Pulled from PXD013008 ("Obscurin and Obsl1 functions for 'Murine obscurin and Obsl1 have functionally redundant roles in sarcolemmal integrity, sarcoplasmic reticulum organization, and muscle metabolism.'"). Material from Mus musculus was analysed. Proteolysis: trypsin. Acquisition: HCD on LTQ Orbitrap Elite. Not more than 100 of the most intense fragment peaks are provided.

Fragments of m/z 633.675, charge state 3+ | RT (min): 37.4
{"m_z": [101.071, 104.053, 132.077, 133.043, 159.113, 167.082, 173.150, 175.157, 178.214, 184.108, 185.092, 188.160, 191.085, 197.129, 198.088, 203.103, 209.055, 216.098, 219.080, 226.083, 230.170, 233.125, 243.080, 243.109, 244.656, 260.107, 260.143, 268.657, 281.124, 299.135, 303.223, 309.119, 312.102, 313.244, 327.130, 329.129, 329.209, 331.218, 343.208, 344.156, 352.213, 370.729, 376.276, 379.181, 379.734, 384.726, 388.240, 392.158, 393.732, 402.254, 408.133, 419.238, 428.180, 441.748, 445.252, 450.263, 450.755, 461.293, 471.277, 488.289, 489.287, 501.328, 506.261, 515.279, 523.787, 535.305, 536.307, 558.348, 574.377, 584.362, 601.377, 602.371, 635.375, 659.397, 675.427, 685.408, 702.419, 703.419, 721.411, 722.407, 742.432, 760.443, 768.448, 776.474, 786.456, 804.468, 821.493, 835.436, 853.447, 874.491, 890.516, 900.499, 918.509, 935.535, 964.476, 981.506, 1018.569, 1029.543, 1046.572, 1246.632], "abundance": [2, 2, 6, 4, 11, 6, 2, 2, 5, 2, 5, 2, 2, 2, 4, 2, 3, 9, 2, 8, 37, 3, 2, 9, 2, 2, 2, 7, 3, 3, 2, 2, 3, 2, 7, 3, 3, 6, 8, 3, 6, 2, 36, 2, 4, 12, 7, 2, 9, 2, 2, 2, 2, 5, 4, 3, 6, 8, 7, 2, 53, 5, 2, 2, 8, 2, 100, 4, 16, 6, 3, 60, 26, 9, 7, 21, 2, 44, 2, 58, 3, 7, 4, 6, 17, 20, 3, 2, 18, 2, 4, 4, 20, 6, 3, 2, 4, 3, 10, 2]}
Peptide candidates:
1. [+229.1629]-TGTLTTNQMSVC[+57.0215]K[+229.1629], confident
Chemical formula: C73[13C]8H141N19[15N]2O26S2
Theoretical neutral mass: 1898.0007 Da
Matched intensity: 76%
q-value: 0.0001
Protein match: Sarcoplasmic/endoplasmic reticulum calcium ATPase 1 (Atp2a1, Q8R429)
Position in protein: 353-365
Marked peaks: 101.071 = imm. Q, 104.053 = imm. M, 133.043 = imm. C(cam), 185.092 = int TT-H2O, 191.085 = int MS-CO, 198.088 = int TN-H2O, 203.103 = int TT, 216.098 = int TN, 219.080 = int MS, 230.170 = intact tag, 243.109 = int NQ, 260.107 = int QM, 260.143 = y2-NH3++, 268.657 = y2++, 303.223 = a1+, 331.218 = b1+, 344.156 = int TNQ, 376.276 = y1+, 388.240 = b2+, 461.293 = a3+, 471.277 = b3-H2O+, 489.287 = b3+, 536.307 = y2+, 574.377 = a4+, 584.362 = b4-H2O+, 602.371 = b4+, 635.375 = y3+, 675.427 = a5+, 685.408 = b5-H2O+, 703.419 = b5+, 722.407 = y4+, 776.474 = a6+, 786.456 = b6-H2O+, 804.468 = b6+, 835.436 = y5-H2O+, 853.447 = y5+, 890.516 = a7+, 900.499 = b7-H2O+, 918.509 = b7+, 964.476 = y6-NH3+, 981.506 = y6+, 1018.569 = a8+, 1029.543 = b8-NH3+, 1046.572 = b8+, 1246.632 = b10-H2O+